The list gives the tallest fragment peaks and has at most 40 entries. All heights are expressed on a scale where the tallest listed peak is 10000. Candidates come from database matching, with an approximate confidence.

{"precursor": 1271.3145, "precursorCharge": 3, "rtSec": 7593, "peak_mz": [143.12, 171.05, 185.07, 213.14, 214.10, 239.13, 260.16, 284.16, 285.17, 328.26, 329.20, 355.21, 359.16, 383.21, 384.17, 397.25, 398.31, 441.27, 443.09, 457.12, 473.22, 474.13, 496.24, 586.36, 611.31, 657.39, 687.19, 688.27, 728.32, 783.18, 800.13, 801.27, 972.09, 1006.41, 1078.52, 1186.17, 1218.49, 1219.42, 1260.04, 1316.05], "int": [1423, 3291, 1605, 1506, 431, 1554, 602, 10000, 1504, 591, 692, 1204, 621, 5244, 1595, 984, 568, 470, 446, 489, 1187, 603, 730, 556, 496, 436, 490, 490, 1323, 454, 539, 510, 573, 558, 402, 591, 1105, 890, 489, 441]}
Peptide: AVIVLDENDNVIFSQLVDEITHEPDYDAALNVLK
Reliability: probable
Modified residues: none
Precursor mass error: +0.3 ppm
Share of listed intensity explained: 70%
Residues the ladder does not order: A1-V2, E7-V11, I12-Q15, L16-V17, D18-E23, P24-D25, Y26-D27, L33-K34
Peak annotations:
| m/z | ion |
|---|---|
| 143.12 | a2 |
| 171.05 | b2 |
| 260.16 | y2 |
| 284.16 | b3 |
| 329.20 | y6++ |
| 355.21 | a4 |
| 359.16 | y3 |
| 383.21 | b4 |
| 384.17 | b4 iso1 |
| 473.22 | y4 |
| 496.24 | b5 |
| 586.36 | y5 |
| 611.31 | b6 |
| 657.39 | y6 |
| 728.32 | y7 |
| 972.09 | y17++ |
| 1006.41 | y9 |
| 1078.52 | y19++ |
| 1218.49 | y11 |
| 1219.42 | y11 iso1 |
| 1316.05 | y23++ |

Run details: Species of origin: Salmonella phage SPN3US. Experimental condition: material: cells; medium: M9CA medium with glucose. Digest: trypsin. Recorded on Orbitrap Fusion Lumos. Fragment m/z values are accurate only to about 0.5.